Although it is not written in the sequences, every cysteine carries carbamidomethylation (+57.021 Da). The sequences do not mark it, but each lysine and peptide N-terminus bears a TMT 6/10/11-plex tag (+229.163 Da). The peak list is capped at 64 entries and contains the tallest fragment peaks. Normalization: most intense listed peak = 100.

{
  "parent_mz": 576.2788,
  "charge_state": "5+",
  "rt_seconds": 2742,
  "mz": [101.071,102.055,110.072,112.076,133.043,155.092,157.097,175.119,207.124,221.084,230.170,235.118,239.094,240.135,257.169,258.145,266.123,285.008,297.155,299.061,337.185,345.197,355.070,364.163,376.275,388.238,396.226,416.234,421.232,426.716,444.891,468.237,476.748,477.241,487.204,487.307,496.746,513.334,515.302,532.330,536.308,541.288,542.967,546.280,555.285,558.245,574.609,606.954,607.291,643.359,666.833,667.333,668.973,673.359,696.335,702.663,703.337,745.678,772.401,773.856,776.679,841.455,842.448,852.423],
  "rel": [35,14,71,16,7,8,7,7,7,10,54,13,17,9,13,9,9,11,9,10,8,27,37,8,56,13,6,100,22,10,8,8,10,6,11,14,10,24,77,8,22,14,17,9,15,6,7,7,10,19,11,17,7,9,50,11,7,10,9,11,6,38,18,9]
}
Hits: {"DAVQETDAPHHDPEHQPACHK": 0.99}
Theoretical neutral mass: 2876.3666 Da; Precursor error: -3.1 ppm; Backbone bonds with an ion: 13 of 20
Peak labels: 101.071 (imm Q) | 102.055 (imm E) | 110.072 (imm H) | 133.043 (imm C(cam)) | 207.124 (PH-CO internal) | 230.170 (whole tag) | 235.118 (PH internal) | 257.169 (y(2)++) | 266.123 (HQ internal) | 297.155 (QPA internal) | 337.185 (y(3)++) | 345.197 (b(1)) | 364.163 (PEH internal) | 376.275 (y(1)) | 388.238 (a(2)) | 416.234 (b(2)) | 421.232 (y(5)++) | 444.891 (y(9)+++) | 476.748 (y(6)-NH3++) | 487.204 (PHHD internal) | 487.307 (a(3)) | 513.334 (y(2)) | 515.302 (b(3)) | 574.609 (y(12)+++) | 606.954 (y(13)+++) | 607.291 (y(13)+++ isotope) | 643.359 (b(4)) | 666.833 (y(9)++) | 667.333 (y(9)++ isotope) | 668.973 (y(15)+++) | 673.359 (y(3)) | 702.663 (y(16)+++) | 745.678 (y(17)+++) | 772.401 (b(5)) | 841.455 (y(5))

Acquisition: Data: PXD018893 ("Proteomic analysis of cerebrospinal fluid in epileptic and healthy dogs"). Taxon: Canis lupus familiaris. The protease used was trypsin. Data acquired on Q Exactive Plus.